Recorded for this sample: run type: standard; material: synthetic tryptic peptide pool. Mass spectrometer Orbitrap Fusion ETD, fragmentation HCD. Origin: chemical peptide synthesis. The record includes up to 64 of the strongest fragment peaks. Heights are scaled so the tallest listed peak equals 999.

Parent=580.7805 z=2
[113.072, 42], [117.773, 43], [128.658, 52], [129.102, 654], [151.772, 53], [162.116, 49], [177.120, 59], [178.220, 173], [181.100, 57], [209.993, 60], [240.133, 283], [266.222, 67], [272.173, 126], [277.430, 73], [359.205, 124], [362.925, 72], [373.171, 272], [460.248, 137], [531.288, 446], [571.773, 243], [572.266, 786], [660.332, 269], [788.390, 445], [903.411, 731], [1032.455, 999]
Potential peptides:
  KEDQEATSPR, near certain, 99%
Modifications: none; Error: -0.4 ppm; Neutral mass: 1159.546 Da
Fragment ions: 240.13: b2-H2O | 272.17: y2 | 359.21: y3 | 373.17: b3 | 460.25: y4 | 531.29: y5 | 571.77: precursor-H2O(2+) | 572.27: precursor-NH3(2+) | 660.33: y6 | 788.39: y7 | 903.41: y8 | 1032.46: y9